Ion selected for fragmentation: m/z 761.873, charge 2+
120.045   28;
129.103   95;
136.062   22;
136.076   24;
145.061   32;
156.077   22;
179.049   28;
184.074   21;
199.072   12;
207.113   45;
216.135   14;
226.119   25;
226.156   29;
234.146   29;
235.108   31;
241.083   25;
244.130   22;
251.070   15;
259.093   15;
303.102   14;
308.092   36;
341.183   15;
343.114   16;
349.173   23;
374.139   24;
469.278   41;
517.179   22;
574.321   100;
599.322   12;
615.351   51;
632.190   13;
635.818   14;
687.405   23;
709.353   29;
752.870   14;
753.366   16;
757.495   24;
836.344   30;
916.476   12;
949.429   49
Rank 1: AYEDKNDIPKDKS (prob. 0.99)
Modified residues: none
Calculated monoisotopic mass: 1521.7311 Da
Intensity explained: 50%
Source protein: Lactoylglutathione lyase (Glo1, Q9CPU0)
Identified fragments:
m/z 136.076: immonium Y
m/z 207.113: a2+
m/z 216.135: y2-H2O+
m/z 226.156: internal PK
m/z 234.146: y2+
m/z 235.108: b2+
m/z 244.130: internal DK
m/z 341.183: internal PKD
m/z 349.173: y3+
m/z 469.278: internal PKDK
m/z 574.321: y5+
m/z 635.818: y11-H2O++
m/z 687.405: y6+
m/z 709.353: b12++
m/z 752.870: precursor-H2O++
m/z 753.366: precursor-NH3++
m/z 836.344: b7+
m/z 916.476: y8+
m/z 949.429: b8+

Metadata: The sample derives from Mus musculus. The sample: material: liver; strain: C57BL/KS; genotype: Lepr db/+; health: lean control; time: age 15 weeks. The samples were not digested with a protease. Method used for fragmentation: HCD.